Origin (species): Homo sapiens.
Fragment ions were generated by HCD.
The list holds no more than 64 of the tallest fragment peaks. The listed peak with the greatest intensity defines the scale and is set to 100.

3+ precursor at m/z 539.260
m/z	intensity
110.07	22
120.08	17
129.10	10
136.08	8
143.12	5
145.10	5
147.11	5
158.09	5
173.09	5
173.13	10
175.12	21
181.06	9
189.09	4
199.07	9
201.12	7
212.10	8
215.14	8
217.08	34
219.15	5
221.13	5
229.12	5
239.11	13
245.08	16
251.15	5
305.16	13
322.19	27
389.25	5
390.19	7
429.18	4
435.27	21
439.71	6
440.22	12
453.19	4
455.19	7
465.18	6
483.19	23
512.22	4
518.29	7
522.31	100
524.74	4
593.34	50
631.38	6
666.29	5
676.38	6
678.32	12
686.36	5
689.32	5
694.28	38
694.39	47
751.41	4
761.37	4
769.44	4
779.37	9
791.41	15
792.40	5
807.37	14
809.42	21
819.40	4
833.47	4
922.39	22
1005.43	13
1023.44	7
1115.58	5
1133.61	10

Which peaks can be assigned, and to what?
{"immonium H": 110.07, "immonium F": 120.08, "int(TA-CO)": 145.10, "y_1-NH3": 158.09, "int(TA)": 173.09, "int(SL-CO)": 173.13, "y_1": 175.12, "int(SL)": 201.12, "int(PN)": 212.10, "a_2": 217.08, "int(ID)": 229.12, "int(TH)": 239.11, "b_2": 245.08, "y_2-NH3": 305.16, "y_2": 322.19, "y_3": 435.27, "int(PNID)": 440.22, "b_8-NH3^2+": 453.19, "a_4": 455.19, "b_4-H2O": 465.18, "b_4": 483.19, "b_9^2+": 512.22, "y_4": 522.31, "y_5": 593.34, "a_6": 666.29, "y_6-H2O": 676.38, "y_12^2+": 686.36, "b_6": 694.28, "y_6": 694.39, "a_7": 779.37, "y_7-H2O": 791.41, "b_7": 807.37, "y_7": 809.42, "b_8": 922.39, "b_9-H2O": 1005.43, "b_9": 1023.44, "y_10-H2O": 1115.58, "y_10": 1133.61}

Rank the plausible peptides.
DETHPNIDTASLFR
Confidence: 0.90
Alternatives: -

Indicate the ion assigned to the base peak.
That peak, m/z 522.31, is y_4: the last 4 residues (SLFR), charge 1+.

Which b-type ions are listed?
b2, b4, b6, b7, b8 and b9.

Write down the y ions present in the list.
y1, y2, y3, y4, y5, y6, y7, y10 and y12.

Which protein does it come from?
Hsp90 co-chaperone Cdc37 (CDC37, Q16543), residues 17 to 30.